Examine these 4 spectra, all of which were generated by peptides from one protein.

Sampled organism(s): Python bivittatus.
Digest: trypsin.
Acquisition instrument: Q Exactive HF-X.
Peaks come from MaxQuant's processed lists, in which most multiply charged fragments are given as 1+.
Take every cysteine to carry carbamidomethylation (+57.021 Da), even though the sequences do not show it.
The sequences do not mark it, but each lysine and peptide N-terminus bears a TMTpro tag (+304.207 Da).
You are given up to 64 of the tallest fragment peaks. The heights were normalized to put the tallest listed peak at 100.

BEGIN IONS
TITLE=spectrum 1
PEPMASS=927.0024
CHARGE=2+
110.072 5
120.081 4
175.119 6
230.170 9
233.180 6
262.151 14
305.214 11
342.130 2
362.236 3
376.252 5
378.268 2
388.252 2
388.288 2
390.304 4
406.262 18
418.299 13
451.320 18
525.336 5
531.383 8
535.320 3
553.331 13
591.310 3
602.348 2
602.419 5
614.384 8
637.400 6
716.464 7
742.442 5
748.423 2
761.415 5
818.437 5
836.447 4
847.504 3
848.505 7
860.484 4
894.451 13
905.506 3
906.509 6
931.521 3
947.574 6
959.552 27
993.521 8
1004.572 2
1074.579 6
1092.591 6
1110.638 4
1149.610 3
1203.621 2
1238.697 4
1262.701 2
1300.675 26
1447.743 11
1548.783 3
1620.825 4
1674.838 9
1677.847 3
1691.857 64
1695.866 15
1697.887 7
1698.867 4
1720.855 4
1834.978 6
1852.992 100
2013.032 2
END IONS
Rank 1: TFPEDVVGLSLESR (firm, 99%)
Annotation:
120.081 → immonium F
175.119 → y(1)
262.151 → y(2)
305.214 → whole tag
342.130 → internal PED
378.268 → a(1)
406.262 → b(1)
525.336 → a(2)
535.320 → b(2)-H2O
553.331 → b(2)
591.310 → y(5)
761.415 → y(7)
860.484 → y(8)
894.451 → b(5)
959.552 → y(9)
993.521 → b(6)
1074.579 → y(10)
1092.591 → b(7)
1149.610 → b(8)
1203.621 → y(11)
1262.701 → b(9)
1300.675 → y(12)
1447.743 → y(13)
1852.992 → precursor

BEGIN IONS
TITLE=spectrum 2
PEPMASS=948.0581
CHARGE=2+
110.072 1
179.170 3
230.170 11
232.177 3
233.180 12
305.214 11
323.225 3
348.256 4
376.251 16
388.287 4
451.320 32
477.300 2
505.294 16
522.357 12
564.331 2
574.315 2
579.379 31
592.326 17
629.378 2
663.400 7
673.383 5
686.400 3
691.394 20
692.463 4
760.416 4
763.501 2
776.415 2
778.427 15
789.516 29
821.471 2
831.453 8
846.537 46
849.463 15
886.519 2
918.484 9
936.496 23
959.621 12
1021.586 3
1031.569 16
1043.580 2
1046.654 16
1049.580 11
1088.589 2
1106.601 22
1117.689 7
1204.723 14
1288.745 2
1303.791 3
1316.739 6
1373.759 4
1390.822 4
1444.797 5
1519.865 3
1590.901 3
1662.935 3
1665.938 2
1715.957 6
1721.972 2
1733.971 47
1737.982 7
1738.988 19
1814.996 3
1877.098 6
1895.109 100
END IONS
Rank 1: AESVSASLGPLGAK (firm, 99%)
Annotation:
305.214 → whole tag
348.256 → a(1)
376.251 → b(1)
451.320 → y(1)
477.300 → a(2)
505.294 → b(2)
522.357 → y(2)
564.331 → a(3)
574.315 → b(3)-H2O
579.379 → y(3)
592.326 → b(3)
663.400 → a(4)
673.383 → b(4)-H2O
691.394 → b(4)
692.463 → y(4)
760.416 → b(5)-H2O
778.427 → b(5)
789.516 → y(5)
821.471 → a(6)
831.453 → b(6)-H2O
846.537 → y(6)
849.463 → b(6)
918.484 → b(7)-H2O
936.496 → b(7)
959.621 → y(7)
1021.586 → a(8)
1031.569 → b(8)-H2O
1046.654 → y(8)
1049.580 → b(8)
1088.589 → b(9)-H2O
1106.601 → b(9)
1117.689 → y(9)
1204.723 → y(10)
1288.745 → a(11)
1303.791 → y(11)
1316.739 → b(11)
1373.759 → b(12)
1390.822 → y(12)
1444.797 → b(13)
1519.865 → y(13)
1895.109 → precursor

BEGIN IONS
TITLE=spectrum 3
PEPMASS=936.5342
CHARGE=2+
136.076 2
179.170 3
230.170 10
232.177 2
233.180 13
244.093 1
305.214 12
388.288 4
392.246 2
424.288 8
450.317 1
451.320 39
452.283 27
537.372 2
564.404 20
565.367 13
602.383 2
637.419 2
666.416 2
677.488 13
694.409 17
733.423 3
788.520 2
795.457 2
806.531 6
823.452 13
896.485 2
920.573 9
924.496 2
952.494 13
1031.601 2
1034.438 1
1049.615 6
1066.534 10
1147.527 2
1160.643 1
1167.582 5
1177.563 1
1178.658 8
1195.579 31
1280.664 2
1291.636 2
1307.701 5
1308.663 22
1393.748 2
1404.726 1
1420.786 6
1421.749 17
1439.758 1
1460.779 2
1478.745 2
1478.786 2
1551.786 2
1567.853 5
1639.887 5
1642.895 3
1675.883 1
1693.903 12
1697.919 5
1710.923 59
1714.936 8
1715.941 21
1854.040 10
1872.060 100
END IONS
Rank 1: FLEEENELLK (firm, 99%)
Annotation:
244.093 → internal EN
305.214 → whole tag
424.288 → a(1)
451.320 → y(1)
452.283 → b(1)
537.372 → a(2)
564.404 → y(2)
565.367 → b(2)
666.416 → a(3)
677.488 → y(3)
694.409 → b(3)
788.520 → y(4)-H2O
795.457 → a(4)
806.531 → y(4)
823.452 → b(4)
920.573 → y(5)
924.496 → a(5)
952.494 → b(5)
1031.601 → y(6)-H2O
1049.615 → y(6)
1066.534 → b(6)
1160.643 → y(7)-H2O
1167.582 → a(7)
1177.563 → b(7)-H2O
1178.658 → y(7)
1195.579 → b(7)
1280.664 → a(8)
1291.636 → b(8)-NH3
1307.701 → y(8)
1308.663 → b(8)
1393.748 → a(9)
1404.726 → b(9)-NH3
1420.786 → y(9)
1421.749 → b(9)
1872.060 → precursor

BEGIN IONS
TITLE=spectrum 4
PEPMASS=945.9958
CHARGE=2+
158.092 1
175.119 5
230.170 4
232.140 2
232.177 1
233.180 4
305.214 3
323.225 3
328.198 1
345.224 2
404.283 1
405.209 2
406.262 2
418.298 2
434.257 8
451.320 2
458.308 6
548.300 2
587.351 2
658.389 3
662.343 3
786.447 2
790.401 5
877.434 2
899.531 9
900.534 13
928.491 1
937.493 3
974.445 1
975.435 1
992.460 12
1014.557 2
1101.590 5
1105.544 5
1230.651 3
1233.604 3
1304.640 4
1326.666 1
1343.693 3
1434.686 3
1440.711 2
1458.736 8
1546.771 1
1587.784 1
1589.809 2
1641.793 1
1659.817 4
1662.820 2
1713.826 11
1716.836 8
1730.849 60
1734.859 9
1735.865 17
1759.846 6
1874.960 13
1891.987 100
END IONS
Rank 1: ENNQSDLQAELLGR (firm, 99%)
Annotation:
158.092 → y(1)-NH3
175.119 → y(1)
232.140 → y(2)
305.214 → whole tag
328.198 → y(3)-NH3
345.224 → y(3)
406.262 → a(1)
434.257 → b(1)
458.308 → y(4)
548.300 → b(2)
587.351 → y(5)
658.389 → y(6)
662.343 → b(3)
786.447 → y(7)
790.401 → b(4)
877.434 → b(5)
899.531 → y(8)
974.445 → b(6)-H2O
975.435 → b(6)-NH3
992.460 → b(6)
1014.557 → y(9)
1101.590 → y(10)
1105.544 → b(7)
1233.604 → b(8)
1304.640 → b(9)
1326.666 → y(12)-NH3
1343.693 → y(12)
1440.711 → y(13)-NH3
1546.771 → b(11)

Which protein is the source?
Nestin (NES, A0A9F2R6X5).